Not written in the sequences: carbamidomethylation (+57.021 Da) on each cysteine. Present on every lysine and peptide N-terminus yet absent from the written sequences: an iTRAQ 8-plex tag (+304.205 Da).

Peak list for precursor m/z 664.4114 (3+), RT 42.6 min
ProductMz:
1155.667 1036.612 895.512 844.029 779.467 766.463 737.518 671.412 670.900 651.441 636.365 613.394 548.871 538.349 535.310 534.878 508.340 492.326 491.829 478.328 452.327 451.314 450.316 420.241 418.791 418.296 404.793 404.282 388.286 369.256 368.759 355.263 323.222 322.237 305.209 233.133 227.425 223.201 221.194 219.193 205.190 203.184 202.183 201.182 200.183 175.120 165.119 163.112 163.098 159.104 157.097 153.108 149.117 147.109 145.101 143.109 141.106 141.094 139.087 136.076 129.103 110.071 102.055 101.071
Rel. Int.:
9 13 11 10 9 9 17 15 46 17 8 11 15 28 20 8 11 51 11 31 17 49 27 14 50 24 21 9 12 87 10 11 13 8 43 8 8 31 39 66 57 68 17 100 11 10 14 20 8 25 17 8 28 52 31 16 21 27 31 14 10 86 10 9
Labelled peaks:
- 451.314: y1
- 538.349: y2
- 651.441: y3
- 766.463: y4
- 895.512: y5
- 1155.667: y7
- 737.518: b1
- 369.256: b1(2+)
- 418.791: b2(2+)
- 492.326: b3(2+)
- 548.871: b4(2+)
- 613.394: b5(2+)
- 670.900: b6(2+)
- 102.055: E immonium
First choice: KVFIEDISK 0.99
Molecular formula: C71[13C]21H155N20[15N]3O24
Precursor mass error: -5.4 ppm
Explained intensity: 26%
Bonds covered: 8 of 8
Observed mass: 1990.212 Da

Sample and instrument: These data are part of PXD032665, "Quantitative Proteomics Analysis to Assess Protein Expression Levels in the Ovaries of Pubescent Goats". Source organism: Capra hircus. Experimental condition: strain: Anhui white goat; material: ovary; itraq mix: prepubertal and pubertal ovaries. Peptides were produced with trypsin as the protease. Data were collected on Q Exactive HF.